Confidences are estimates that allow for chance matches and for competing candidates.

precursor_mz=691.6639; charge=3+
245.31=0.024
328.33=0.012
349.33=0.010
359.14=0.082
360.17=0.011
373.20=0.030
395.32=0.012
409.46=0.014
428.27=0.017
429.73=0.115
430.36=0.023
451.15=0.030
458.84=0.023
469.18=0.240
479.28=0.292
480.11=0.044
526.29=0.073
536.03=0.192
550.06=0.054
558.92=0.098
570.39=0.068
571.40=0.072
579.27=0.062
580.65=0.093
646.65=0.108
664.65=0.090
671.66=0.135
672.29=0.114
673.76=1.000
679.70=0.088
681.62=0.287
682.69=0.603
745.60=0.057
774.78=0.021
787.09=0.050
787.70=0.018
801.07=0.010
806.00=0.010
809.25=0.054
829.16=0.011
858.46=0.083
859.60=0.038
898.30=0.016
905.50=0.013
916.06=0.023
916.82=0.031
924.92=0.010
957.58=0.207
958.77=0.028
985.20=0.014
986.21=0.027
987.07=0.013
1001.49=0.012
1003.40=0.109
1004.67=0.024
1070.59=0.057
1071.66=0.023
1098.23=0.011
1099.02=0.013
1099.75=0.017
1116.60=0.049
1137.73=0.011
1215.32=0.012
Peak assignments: 479.28 is b(7)^2; 957.58 is b(7); 536.03 is b(8)^2; 429.73 is b(6)^2; 1003.40 is y(8); 558.92 is y(9)^2; 664.65 is y(11)^2; 858.46 is b(6); 359.14 is y(3); 526.29 is y(4); 570.39 is b(9)-H2O^2; 579.27 is b(9)^2; 1070.59 is b(8); 809.25 is b(13)-H3PO4^2; 1116.60 is y(9); 859.60 is b(6) M+1; 958.77 is b(7) M+1; 1071.66 is b(8) M+1; 458.84 is y(7)^2; 428.27 is y(4)-H3PO4; 905.50 is y(8)-H3PO4; 360.17 is y(3) M+1
Proposed peptide: (+229.16)-SGLEELVLSEM(+15.99)NS(+79.97)PSR
ID confidence: very strong
Could also be: nothing close
PTMs: a TMT 6/10/11-plex tag on the N-terminus, oxidation on M11 and phosphorylation on S13
Calculated monoisotopic mass: 2071.9700 Da
Precursor error: -0.1 ppm
Intensity explained: 34%
Backbone bonds with an ion: 7 of 15
Taxon: Homo sapiens
Observed mass: 2071.970 Da
Residues whose order the peaks leave open: S1-E5, E10-N12, P14-R16

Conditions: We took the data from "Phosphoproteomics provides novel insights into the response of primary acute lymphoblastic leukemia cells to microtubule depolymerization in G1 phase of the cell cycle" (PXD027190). Source organism: Homo sapiens. Experimental condition: strain: ALL-5 primary acute lymphoblastic leukemia cells; material: cells (G1 phase, elutriated); health: acute lymphoblastic leukemia; medium: Iscove's Modified Dulbecco's Medium with supplements; extract: phosphopeptide enriched (TiO2 and Fe-NTA). Digest: trypsin. The data come from Orbitrap Fusion Lumos. Low-resolution MS/MS; allow 0.5 m/z on fragment masses.